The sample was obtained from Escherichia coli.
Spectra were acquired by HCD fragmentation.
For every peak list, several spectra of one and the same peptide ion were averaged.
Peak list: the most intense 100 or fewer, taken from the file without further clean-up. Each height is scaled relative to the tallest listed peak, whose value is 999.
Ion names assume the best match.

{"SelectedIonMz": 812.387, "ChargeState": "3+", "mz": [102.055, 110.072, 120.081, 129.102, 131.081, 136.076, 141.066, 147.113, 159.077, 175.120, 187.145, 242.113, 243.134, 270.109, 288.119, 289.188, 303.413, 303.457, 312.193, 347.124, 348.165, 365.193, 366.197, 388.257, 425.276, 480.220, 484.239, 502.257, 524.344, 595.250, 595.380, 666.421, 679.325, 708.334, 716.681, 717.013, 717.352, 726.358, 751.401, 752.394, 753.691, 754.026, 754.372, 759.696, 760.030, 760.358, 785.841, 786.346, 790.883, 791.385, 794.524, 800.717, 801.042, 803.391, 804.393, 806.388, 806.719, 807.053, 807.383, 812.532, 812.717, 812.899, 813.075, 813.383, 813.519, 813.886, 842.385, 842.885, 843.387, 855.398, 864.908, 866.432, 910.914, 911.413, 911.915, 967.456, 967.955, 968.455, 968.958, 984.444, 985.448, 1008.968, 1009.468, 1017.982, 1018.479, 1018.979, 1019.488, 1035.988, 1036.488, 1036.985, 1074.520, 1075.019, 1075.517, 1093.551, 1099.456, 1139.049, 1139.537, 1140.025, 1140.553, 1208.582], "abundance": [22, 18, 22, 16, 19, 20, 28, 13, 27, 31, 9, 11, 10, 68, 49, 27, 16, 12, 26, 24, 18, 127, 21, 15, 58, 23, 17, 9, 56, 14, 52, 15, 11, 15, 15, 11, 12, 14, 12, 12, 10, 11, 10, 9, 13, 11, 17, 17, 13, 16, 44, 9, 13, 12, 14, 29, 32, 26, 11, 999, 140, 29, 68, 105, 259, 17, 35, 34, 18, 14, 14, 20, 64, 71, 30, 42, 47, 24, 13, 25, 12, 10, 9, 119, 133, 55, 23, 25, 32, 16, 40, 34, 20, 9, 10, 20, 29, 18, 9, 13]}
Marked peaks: [(1018.479, "y16^2 13C"), (365.193, "y2"), (1017.982, "y16^2"), (911.413, "y14^2 13C"), (270.109, "b3-H2O"), (910.914, "y14^2"), (1018.979, "y16^2 13C2"), (288.119, "b3"), (967.955, "y15^2 13C"), (967.456, "y15^2"), (1074.520, "y17^2"), (842.385, "y13^2"), (1075.019, "y17^2 13C"), (842.885, "y13^2 13C"), (1036.488, "b18^2 13C"), (806.719, "p-H2O^3 13C"), (175.120, "y1"), (911.915, "y14^2 13C2"), (806.388, "p-H2O^3"), (1139.537, "y18^2 13C"), (141.066, "b2-H2O"), (159.077, "b2"), (807.053, "p-H2O^3 13C2"), (984.444, "y7"), (1035.988, "b18^2"), (968.455, "y15^2 13C2"), (480.220, "y3"), (1019.488, "y16^2 13C3"), (102.055, "imm E"), (120.081, "imm F"), (366.197, "y2 13C"), (1075.517, "y17^2 13C2"), (1139.049, "y18^2"), (131.081, "a2"), (843.387, "y13^2 13C2"), (1140.025, "y18^2 13C2"), (348.165, "y2-NH3"), (110.072, "imm H"), (785.841, "y12^2"), (786.346, "y12^2 13C"), (484.239, "b5-H2O"), (1036.985, "b18^2 13C2"), (791.385, "b14^2 13C"), (716.681, "y17^3"), (708.334, "y5"), (855.398, "y6"), (595.250, "y4"), (726.358, "b13^2"), (790.883, "b14^2"), (968.958, "y15^2 13C3"), (760.030, "y18^3 13C"), (985.448, "y7 13C"), (717.352, "y17^3 13C2"), (752.394, "b7"), (717.013, "y17^3 13C"), (760.358, "y18^3 13C2"), (807.383, "p-H2O^3 13C3"), (243.134, "int EI"), (1099.456, "y8"), (1008.968, "y16-H2O^2"), (759.696, "y18^3"), (502.257, "b5"), (1009.468, "y16-H2O^2 13C")]
Top hit: GTEITLHLREGEDEFLDDW(+3.99)R
Estimated confidence: high
PTMs: oxidation to kynurenine on W19
Monoisotopic mass: 2434.1401 Da
Intensity explained: 45%
Backbone bonds with an ion: 15 of 19
Protein match: Chaperone protein HtpG (htpG, P0A6Z3)
Taxon: Escherichia coli
Order not fixed by the main ion series: G1-T2, R9-E12